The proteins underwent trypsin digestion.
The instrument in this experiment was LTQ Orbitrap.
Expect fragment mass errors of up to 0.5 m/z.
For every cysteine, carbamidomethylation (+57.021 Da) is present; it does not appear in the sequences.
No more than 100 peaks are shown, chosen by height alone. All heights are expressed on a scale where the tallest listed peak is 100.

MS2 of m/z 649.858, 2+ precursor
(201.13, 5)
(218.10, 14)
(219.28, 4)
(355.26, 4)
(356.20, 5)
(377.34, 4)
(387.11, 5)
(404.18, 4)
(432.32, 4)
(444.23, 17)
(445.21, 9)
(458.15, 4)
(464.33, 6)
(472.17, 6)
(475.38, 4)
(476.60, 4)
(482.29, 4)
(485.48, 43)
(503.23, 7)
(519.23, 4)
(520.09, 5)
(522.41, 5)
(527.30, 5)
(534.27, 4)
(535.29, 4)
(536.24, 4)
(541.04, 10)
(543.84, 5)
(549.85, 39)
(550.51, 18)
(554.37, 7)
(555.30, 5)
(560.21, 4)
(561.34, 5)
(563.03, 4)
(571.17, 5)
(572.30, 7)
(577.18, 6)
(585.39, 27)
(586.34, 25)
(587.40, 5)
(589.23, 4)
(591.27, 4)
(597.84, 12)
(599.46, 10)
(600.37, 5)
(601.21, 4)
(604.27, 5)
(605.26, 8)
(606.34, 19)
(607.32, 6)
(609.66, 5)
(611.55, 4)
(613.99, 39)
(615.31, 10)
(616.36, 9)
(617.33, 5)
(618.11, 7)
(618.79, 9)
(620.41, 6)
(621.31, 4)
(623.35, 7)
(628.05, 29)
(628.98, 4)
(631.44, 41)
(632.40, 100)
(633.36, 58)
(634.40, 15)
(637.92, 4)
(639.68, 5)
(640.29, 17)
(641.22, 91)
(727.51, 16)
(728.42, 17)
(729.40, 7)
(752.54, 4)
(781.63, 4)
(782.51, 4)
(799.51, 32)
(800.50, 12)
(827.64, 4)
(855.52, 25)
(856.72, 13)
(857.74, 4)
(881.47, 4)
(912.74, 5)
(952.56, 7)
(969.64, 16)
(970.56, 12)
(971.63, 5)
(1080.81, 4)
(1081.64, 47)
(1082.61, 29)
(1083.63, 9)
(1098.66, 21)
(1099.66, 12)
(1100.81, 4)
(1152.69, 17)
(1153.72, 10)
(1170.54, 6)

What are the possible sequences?
TVEGIARQPEAK, confident, 99%

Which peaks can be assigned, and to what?
y2 218.10, y4 444.23, b5-H2O 482.29, y9 2+ 485.48, y10 2+ 549.85, y5 572.30, y11 2+ 599.46, parent-H2O 2+ 641.22, b7 727.51, y6 728.42, y6 isotope 729.40, y7-NH3 782.51, y7 799.51, y7 isotope 800.50, b8 855.52, b8 isotope 856.72, y9 969.64, y9 isotope 970.56, b10 1081.64, b10 isotope 1082.61, y10 1098.66, y10 isotope 1099.66, b11 1152.69, b11 isotope 1153.72

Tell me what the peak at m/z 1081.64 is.
m/z 1081.64: b10, the first 10 residues (TVEGIARQPE), charge 1+.

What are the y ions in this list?
y2, y4, y5, y6, y7, y9, y10 and y11.